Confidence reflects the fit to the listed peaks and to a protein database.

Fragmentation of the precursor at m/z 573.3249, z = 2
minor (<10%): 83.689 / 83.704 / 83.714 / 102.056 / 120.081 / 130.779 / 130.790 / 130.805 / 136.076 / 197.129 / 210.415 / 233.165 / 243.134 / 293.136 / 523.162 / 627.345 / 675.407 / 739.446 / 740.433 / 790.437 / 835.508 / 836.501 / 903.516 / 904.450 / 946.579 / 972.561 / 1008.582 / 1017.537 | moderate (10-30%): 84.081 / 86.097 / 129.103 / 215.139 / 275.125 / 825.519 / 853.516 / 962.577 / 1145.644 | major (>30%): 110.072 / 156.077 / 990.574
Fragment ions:
* 86.097 = immonium L/I
* 102.056 = a1
* 110.072 = immonium H
* 156.077 = y1
* 215.139 = a2
* 243.134 = b2
* 275.125 = y2-H2O
* 293.136 = y2
* 627.345 = b5
* 675.407 = y5
* 740.433 = b6
* 790.437 = y6
* 825.519 = a7
* 835.508 = b7-H2O
* 853.516 = b7
* 903.516 = y7
* 962.577 = a8
* 972.561 = b8-H2O
* 990.574 = b8
* 1145.644 = precursor
Best hit: EILDRIIHH
Reliability: 0.99
PTMs: none
Formula: C51H84N16O14
Monoisotopic mass: 1144.6353 Da
Error: -0.0 ppm
Cleavages seen: 7 of 8
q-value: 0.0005
Species: Homo sapiens
Observed mass: 1144.635 Da

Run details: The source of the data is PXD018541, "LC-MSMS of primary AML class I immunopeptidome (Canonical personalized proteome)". Sample source (organism): Homo sapiens. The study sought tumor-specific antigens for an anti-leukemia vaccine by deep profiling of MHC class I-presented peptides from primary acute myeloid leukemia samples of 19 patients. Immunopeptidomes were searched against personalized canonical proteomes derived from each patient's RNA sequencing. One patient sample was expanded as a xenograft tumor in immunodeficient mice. Sample conditions: material: leukemic blasts; clinical group: acute myeloid leukemia; extract: MHC class I peptides. No protease was used to prepare these peptides. Which instrument? Q Exactive HF.